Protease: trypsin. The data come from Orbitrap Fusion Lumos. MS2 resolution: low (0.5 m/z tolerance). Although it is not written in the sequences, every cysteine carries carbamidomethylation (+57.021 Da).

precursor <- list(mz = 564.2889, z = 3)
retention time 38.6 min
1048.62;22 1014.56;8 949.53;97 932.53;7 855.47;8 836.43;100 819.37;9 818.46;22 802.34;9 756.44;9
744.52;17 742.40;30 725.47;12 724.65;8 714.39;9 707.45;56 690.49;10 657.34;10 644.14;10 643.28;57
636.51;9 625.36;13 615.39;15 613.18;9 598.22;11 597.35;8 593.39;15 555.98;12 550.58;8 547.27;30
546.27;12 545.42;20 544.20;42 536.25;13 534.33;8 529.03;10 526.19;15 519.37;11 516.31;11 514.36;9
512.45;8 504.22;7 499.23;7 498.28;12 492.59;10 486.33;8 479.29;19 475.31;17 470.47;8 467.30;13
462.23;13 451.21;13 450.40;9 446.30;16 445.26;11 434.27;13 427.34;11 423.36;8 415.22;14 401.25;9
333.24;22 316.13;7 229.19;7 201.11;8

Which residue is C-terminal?
Lysine, K.

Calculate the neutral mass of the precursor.
1689.845 Da [(m/z − 1.00728) × 3].

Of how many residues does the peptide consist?
15 residues long.

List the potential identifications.
VEGEEVVIENFLGEK (near certain, 99%)

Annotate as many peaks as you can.
201.11: a2, 229.19: b2, 316.13: y3-NH3, 333.24: y3, 415.22: b4, 446.30: y4, 475.31: y8^2, 544.20: b5, 593.39: y5, 625.36: b6-H2O, 643.28: b6, 644.14: b6 iso1, 707.45: y6, 742.40: b7, 818.46: y7-H2O, 819.37: y7-H2O iso1, 836.43: y7, 855.47: b8, 932.53: y8-NH3, 949.53: y8, 1048.62: y9

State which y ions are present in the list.
y3, y4, y5, y6, y7, y8 and y9.

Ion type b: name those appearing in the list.
b2, b4, b5, b6, b7 and b8.

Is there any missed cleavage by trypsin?
The peptide contains none.